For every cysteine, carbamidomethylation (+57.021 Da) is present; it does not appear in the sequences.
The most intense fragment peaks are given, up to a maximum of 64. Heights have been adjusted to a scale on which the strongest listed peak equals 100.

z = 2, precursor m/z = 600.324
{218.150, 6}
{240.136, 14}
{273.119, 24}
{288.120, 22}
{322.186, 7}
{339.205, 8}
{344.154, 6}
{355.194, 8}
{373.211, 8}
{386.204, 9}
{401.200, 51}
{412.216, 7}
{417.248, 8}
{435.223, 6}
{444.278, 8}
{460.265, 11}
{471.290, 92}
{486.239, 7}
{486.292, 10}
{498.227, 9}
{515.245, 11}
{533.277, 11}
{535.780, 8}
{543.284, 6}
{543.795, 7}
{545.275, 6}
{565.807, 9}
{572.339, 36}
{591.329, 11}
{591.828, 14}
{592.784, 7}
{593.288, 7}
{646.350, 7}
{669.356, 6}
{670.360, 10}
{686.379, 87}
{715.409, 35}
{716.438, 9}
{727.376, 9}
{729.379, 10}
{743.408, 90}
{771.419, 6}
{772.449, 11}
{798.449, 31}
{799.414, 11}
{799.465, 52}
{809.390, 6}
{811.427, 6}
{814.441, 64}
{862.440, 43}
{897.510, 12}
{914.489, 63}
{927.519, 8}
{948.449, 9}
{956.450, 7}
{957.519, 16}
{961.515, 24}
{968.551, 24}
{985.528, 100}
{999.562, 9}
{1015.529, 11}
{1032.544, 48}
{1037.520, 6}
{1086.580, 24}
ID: SNAIAPGPFPTK, 90%
PTMs: none
Elemental formula: C55H86N14O16
Share of listed intensity explained: 17%
Backbone bonds with an ion: 4 of 11
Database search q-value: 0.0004
Residues the ladder does not order: S1-A3, G7-K12
Peak annotations:
273.119	b3
386.204	b4
591.329	prec-H2O 2+
591.828	prec-H2O 2+ M+1
646.350	y6
743.408	y7
814.441	y8
927.519	y9

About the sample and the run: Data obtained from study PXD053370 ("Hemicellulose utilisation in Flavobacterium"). Material from Flavobacterium sp. F52 was analysed. Sample conditions: material: whole cells; medium: minimal A medium with glucose. Protein digestion was performed with trypsin. Spectra were acquired on Orbitrap Fusion.